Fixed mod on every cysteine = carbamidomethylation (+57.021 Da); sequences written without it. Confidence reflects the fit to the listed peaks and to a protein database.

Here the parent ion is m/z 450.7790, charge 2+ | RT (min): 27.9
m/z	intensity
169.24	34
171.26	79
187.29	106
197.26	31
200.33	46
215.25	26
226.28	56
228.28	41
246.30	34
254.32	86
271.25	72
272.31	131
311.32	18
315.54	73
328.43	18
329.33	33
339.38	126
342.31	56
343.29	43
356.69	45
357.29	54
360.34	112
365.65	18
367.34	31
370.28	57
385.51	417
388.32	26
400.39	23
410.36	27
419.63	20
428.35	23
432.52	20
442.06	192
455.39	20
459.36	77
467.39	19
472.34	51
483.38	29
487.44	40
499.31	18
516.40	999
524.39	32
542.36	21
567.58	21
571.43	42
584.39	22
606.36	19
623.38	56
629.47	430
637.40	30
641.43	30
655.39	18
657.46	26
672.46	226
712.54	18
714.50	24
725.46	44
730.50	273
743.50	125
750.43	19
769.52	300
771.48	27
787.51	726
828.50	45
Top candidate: LGTIGVNVK
Confidence: 0.99
PTMs: none
Calculated mass: 899.5440 Da
Precursor mass error: -0.6 ppm
Matched intensity: 62%
Backbone bonds with an ion: 7 of 8
Residues the ladder does not order: V8-K9
Explained peaks: 171.26 b2, 228.28 y2-H2O, 246.30 y2, 254.32 b3-H2O, 272.31 b3, 342.31 y3-H2O, 360.34 y3, 367.34 b4-H2O, 385.51 b4 or y8-H2O^2, 442.06 prec-H2O^2, 459.36 y4, 516.40 y5, 629.47 y6, 637.40 b7-H2O, 712.54 y7-H2O, 730.50 y7, 787.51 y8

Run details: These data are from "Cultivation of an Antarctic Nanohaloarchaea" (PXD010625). Recorded for this sample: run type: fraction series; organism: Candidatus Nanohaloarchaeum antarcticus with Halorubrum lacusprofundi (enrichment co-culture); material: cells (whole cell protein extract); extract: SDS-PAGE gel slice, in-gel trypsin digest; fraction: gel slice below 52 kDa. Proteolysis was carried out with trypsin. Data were collected on Orbitrap Fusion Lumos. Fragment m/z values are accurate only to about 0.5.